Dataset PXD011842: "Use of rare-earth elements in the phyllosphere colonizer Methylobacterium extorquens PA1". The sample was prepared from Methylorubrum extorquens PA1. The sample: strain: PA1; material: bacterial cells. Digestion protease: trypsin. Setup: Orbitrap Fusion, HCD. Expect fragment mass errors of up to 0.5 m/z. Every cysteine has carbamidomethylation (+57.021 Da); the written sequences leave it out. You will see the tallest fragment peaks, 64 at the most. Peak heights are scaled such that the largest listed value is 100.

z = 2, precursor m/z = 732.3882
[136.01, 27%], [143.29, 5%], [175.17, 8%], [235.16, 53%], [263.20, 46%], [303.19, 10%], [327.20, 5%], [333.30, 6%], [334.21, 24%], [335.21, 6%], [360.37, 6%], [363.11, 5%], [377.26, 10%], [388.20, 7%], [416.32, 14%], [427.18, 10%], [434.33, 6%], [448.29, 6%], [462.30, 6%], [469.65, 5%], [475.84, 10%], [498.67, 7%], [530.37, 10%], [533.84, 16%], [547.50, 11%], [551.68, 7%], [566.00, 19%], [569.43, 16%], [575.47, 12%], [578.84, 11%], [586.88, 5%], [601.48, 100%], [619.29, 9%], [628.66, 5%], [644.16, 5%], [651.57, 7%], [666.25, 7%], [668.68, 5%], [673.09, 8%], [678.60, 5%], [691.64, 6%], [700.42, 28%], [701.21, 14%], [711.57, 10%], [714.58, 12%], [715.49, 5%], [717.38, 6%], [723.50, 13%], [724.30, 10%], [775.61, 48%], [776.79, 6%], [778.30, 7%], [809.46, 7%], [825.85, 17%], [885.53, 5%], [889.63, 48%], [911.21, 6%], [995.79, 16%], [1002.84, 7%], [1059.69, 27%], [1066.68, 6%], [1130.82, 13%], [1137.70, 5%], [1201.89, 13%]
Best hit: YVAAGINPM[+15.9949]DLKR
Confidence in the match: firm, 99%
Other contenders: none
Chemical formula: C64H106N18O19S | Calculated monoisotopic mass: 1462.7602 Da | Order not fixed by the main ion series: Y1-V2, M9-D10
Annotated peaks:
175.17 y1+
235.16 a2+
263.20 b2+
303.19 y2+
334.21 b3+
377.26 a4+
416.32 y3+
434.33 a5+
462.30 b5+
530.37 y9++
547.50 a6+
566.00 y10++
575.47 b6+
601.48 y11++
678.60 y5+
723.50 precursor-H2O++
775.61 y6+
776.79 y6+ isotope
889.63 y7+
1002.84 y8+
1059.69 y9+
1130.82 y10+
1201.89 y11+